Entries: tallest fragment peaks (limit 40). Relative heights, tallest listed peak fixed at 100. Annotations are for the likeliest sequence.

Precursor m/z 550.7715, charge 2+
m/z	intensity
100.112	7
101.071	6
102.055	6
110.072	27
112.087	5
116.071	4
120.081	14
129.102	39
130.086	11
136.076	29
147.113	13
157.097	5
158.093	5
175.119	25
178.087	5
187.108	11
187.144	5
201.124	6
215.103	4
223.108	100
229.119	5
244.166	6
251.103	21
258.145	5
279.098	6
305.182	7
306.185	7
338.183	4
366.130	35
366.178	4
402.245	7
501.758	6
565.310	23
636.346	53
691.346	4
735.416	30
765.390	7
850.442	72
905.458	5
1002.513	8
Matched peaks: 175.119 y1, 402.245 y3, 565.310 y4, 636.346 y5, 735.416 y6, 850.442 y7, 251.103 b2, 366.130 b3, 158.093 y1-NH3, 223.108 a2, 187.108 internal DV-CO, 215.103 internal DV, 279.098 internal YD, 101.071 immonium Q, 112.087 immonium R-NH3, 136.076 immonium Y
Rank 1: SYDVAYQVR
ID confidence: 99%
Elemental formula: C49H73N13O16
Intensity explained: 67%
Bonds covered: 6 of 8
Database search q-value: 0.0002
Precursor neutral mass: 1099.528 Da
Residues whose order the peaks leave open: S1-Y2, Q7-V8

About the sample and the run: Protease for the digest: trypsin. Run on Q Exactive HF-X.